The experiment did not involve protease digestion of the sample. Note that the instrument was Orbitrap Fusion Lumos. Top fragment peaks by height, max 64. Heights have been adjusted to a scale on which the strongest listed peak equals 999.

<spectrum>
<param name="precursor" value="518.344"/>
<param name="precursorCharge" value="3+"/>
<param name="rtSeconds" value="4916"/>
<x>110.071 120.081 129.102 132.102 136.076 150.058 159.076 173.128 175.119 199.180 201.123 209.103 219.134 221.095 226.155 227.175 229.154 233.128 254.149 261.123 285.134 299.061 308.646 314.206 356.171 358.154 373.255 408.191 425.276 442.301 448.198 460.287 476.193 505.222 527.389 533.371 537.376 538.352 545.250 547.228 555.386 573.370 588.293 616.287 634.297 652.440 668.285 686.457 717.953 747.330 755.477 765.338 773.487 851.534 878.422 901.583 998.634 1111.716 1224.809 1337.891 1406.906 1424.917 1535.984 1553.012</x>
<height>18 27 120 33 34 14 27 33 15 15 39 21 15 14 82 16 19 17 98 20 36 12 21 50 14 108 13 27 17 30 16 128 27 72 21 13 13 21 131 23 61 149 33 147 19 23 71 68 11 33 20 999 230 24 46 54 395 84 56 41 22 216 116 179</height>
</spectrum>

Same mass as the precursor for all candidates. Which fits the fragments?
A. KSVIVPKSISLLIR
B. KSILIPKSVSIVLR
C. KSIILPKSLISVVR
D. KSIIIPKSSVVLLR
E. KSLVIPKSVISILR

Choose C, KSIILPKSLISVVR. Matched b and y ions: 3 for A, 12 for B, 15 for C, 12 for D and 4 for E.

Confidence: 0.99
Peak identities: 175.119 (y1), 373.255 (y3), 460.287 (y4), 573.370 (y5), 686.457 (y6), 773.487 (y7), 901.583 (y8), 998.634 (y9), 1111.716 (y10), 1224.809 (y11), 1337.891 (y12), 1424.917 (y13), 442.301 (b4), 555.386 (b5), 652.440 (b6), 755.477 (y7-H2O), 1406.906 (y13-H2O), 425.276 (b4-NH3), 537.376 (b5-H2O), 527.389 (a5), 1553.012 (precursor), 314.206 (int. SII)
Probably mixed in: ASIPYFHAM, 2+, precursor 518.75. Ions: 150.058 (y1), 159.076 (b2), 221.095 (y2), 358.154 (y3), 505.222 (y4), 668.285 (y5), 765.338 (y6), 878.422 (y7)